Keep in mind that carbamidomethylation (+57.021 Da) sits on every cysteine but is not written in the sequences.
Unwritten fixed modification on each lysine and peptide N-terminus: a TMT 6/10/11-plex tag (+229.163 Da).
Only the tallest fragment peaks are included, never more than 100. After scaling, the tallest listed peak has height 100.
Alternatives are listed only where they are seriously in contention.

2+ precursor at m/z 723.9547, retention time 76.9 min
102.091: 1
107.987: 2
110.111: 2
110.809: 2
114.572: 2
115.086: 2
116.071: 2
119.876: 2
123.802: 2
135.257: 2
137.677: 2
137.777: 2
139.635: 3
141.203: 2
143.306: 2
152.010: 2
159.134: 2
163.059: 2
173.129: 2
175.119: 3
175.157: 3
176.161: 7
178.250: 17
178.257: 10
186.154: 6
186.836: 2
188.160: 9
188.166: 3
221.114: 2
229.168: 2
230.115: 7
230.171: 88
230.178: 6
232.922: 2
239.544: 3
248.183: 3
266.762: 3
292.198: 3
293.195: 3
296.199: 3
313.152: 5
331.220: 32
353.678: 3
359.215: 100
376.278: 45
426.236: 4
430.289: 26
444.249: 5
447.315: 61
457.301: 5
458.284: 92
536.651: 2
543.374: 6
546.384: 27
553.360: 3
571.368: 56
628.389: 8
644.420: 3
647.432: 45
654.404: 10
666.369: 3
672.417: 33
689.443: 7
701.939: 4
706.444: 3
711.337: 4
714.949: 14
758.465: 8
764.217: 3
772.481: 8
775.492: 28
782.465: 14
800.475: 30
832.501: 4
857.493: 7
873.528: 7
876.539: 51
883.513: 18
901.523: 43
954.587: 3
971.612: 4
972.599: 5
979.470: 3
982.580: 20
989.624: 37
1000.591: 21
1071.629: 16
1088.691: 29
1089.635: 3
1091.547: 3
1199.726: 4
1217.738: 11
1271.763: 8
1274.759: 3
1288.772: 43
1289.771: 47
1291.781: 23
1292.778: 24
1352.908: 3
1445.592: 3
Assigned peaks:
376.278 → y1+
447.315 → y2+
546.384 → y3+
647.432 → y4+
775.492 → y5+
876.539 → y6+
989.624 → y7+
1088.691 → y8+
359.215 → b1+
458.284 → b2+
571.368 → b3+
672.417 → b4+
800.475 → b5+
901.523 → b6+
1000.591 → b7+
1071.629 → b8+
758.465 → y5-NH3+
971.612 → y7-H2O+
972.599 → y7-NH3+
553.360 → b3-H2O+
654.404 → b4-H2O+
782.465 → b5-H2O+
883.513 → b6-H2O+
982.580 → b7-H2O+
331.220 → a1+
430.289 → a2+
543.374 → a3+
644.420 → a4+
772.481 → a5+
873.528 → a6+
714.949 → prec-H2O++
230.115 → internal TQ
444.249 → internal LTQT
230.171 → cleaved tag
Leading candidate: EVLTQTVAK
Confidence: very strong, 99%
Competing matches: none found
Modified residues: only the fixed ones | Elemental formula: C59[13C]8H117N13[15N]2O19 | Monoisotopic mass: 1445.8859 Da | Share of listed intensity explained: 73% | Backbone bonds with an ion: 8 of 8 | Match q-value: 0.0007 | From protein: Ribonuclease Y (rny, Q24W62) | Location: 135-143 | Organism: Desulfitobacterium hafniense

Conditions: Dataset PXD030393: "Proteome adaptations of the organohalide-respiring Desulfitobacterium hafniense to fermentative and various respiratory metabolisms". In terms of species, the sample is from Desulfitobacterium hafniense DCB-2. Sample details: strain: DCB-2; material: cells; extract: OFF-Gel peptide fraction; fraction: 08. Enzymatic digestion was performed using trypsin. Setup: Orbitrap Fusion Lumos, HCD.